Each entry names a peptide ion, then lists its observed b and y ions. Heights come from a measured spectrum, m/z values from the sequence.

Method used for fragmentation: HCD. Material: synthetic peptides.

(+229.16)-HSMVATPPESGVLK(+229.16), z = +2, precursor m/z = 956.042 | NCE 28
367.229 / 210 (b1)
376.276 / 210 (y1)
454.261 / 130 (b2)
489.360 / 120 (y2)
528.319 / 10 (y8++)
585.302 / 210 (b3)
588.428 / 20 (y3)
645.450 / 50 (y4)
684.370 / 330 (b4)
732.482 / 100 (y5)
755.407 / 320 (b5)
856.455 / 750 (b6)
861.524 / 20 (y6)
958.577 / 80 (y7)
1055.630 / 1000 (y8)
1156.677 / 180 (y9)
1179.603 / 40 (b9)
1227.715 / 210 (y10)
1266.635 / 20 (b10)
1326.783 / 90 (y11)
1422.725 / 30 (b12)
1457.823 / 50 (y12)
1535.809 / 40 (b13)
1544.856 / 80 (y13)

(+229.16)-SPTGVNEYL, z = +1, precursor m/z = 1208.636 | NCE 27
295.165 / 10 (y2)
317.202 / 550 (b1)
414.255 / 10 (b2)
515.303 / 290 (b3)
538.251 / 20 (y4)
572.324 / 260 (b4)
671.393 / 820 (b5)
785.435 / 360 (b6)
795.388 / 10 (y7)
892.441 / 1000 (y8)
914.478 / 960 (b7)
1077.541 / 820 (b8)

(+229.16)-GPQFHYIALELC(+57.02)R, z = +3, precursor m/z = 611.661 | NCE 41
175.119 / 330 (y1)
287.192 / 150 (b1)
335.150 / 50 (y2)
384.244 / 30 (b2)
398.719 / 310 (b5++)
448.234 / 150 (y3)
480.250 / 100 (b6++)
512.303 / 860 (b3)
536.792 / 40 (b7++)
572.311 / 40 (b8++)
577.276 / 80 (y4)
659.371 / 1000 (b4)
690.360 / 130 (y5)
761.397 / 380 (y6)
796.430 / 90 (b5)
874.482 / 330 (y7)
1037.545 / 220 (y8)
1174.604 / 30 (y9)
1321.672 / 10 (y10)

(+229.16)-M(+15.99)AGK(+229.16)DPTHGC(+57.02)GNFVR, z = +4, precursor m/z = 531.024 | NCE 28
175.119 / 60 (y1)
405.190 / 10 (y7++)
438.241 / 90 (b8+++)
473.719 / 200 (y8++)
489.278 / 1000 (b5++)
510.592 / 50 (b10+++)
524.243 / 30 (y9++)
529.599 / 10 (b11+++)
535.299 / 10 (y4)
537.805 / 10 (b6++)
567.613 / 40 (b12+++)
572.769 / 750 (y10++)
582.297 / 10 (y14+++)
588.328 / 180 (b7++)
592.320 / 60 (y5)
616.636 / 60 (b13+++)
649.659 / 20 (b14+++)
656.858 / 30 (b8++)
752.351 / 40 (y6)
809.372 / 160 (y7)
946.431 / 20 (y8)

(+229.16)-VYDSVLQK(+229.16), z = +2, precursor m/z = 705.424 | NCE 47
329.239 / 930 (b1)
376.276 / 570 (y1)
492.302 / 220 (b2)
504.334 / 300 (y2)
607.329 / 1000 (b3)
617.418 / 230 (y3)
694.361 / 560 (b4)
716.487 / 30 (y4)
793.429 / 190 (b5)
803.519 / 80 (y5)
906.513 / 70 (b6)
918.546 / 20 (y6)
1034.572 / 20 (b7)
1081.609 / 30 (y7)

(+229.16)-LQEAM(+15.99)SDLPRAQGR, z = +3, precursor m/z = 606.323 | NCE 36
175.119 / 80 (y1)
232.140 / 20 (y2)
342.699 / 80 (y6++)
343.254 / 90 (b1)
360.199 / 20 (y3)
399.241 / 1000 (y7++)
431.236 / 60 (y4)
456.754 / 80 (y8++)
471.313 / 80 (b2)
500.270 / 50 (y9++)
600.355 / 170 (b3)
609.306 / 20 (y11++)
671.393 / 140 (b4)
684.390 / 20 (y6)
737.857 / 20 (y13++)
797.474 / 50 (y7)
818.428 / 10 (b5)
821.925 / 20 (b13++)
1020.487 / 70 (b7)

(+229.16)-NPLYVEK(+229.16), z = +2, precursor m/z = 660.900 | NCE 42
344.213 / 1000 (b1)
376.276 / 420 (y1)
441.266 / 220 (b2)
505.318 / 330 (y2)
554.350 / 300 (b3)
604.387 / 260 (y3)
717.413 / 200 (b4)
767.450 / 230 (y4)
816.482 / 50 (b5)
880.534 / 60 (y5)
945.524 / 30 (b6)
977.587 / 200 (y6)

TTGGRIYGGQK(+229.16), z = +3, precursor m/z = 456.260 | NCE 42
203.103 / 180 (b2)
376.276 / 890 (y1)
473.247 / 80 (b5)
504.334 / 140 (y2)
554.327 / 130 (y8++)
561.356 / 210 (y3)
582.838 / 1000 (y9++)
618.377 / 540 (y4)
633.362 / 290 (y10++)
781.441 / 330 (y5)
894.525 / 60 (y6)